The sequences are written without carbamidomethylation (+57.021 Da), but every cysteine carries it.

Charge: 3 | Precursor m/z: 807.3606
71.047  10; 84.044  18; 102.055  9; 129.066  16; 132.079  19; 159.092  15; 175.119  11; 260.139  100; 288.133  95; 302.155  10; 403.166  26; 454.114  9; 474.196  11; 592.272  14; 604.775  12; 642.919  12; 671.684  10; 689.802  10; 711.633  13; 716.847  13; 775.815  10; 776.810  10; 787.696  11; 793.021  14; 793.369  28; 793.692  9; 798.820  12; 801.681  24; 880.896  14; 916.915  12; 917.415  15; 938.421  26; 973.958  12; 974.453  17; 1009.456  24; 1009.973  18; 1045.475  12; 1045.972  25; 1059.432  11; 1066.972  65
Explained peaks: 175.119 = y1+, 592.272 = y5+, 880.896 = y14++, 938.421 = y15++, 973.958 = y16++, 1009.456 = y17++, 1066.972 = y18++, 288.133 = b2+, 403.166 = b3+, 474.196 = b4+, 260.139 = a2+, 801.681 = p-NH3+++, 84.044 = Imm-E-H2O, 102.055 = Imm-E, 159.092 = Imm-W, 974.453 = y16++ iso1
Peptide call: TWDAADYEGEK(carb)EYVKESNSR
Posterior probability: 0.25
Close rivals: TWDAADYEGEKEYVK(carb)ESNSR (prob. 0.05)
These differ only in where the modification sits.
Measured neutral mass: 2419.060 Da

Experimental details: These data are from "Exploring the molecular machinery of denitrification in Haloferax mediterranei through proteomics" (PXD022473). Species of origin: Haloferax mediterranei ATCC 33500. The sample: strain: R-4 (ATCC 33500); material: membrane fraction (detergent micelles); genotype: wild type; treatment: anaerobic with 50 mM nitrate (denitrifying); time: 6 days anaerobic incubation; medium: 20% salt water with 0.5% yeast extract; extract: Triton X-100 solubilised membrane proteins; method: reversed-phase peptide LC, positive ESI QTOF, Auto MS/MS. Protein digestion was performed with trypsin. Fragmentation technique: CID.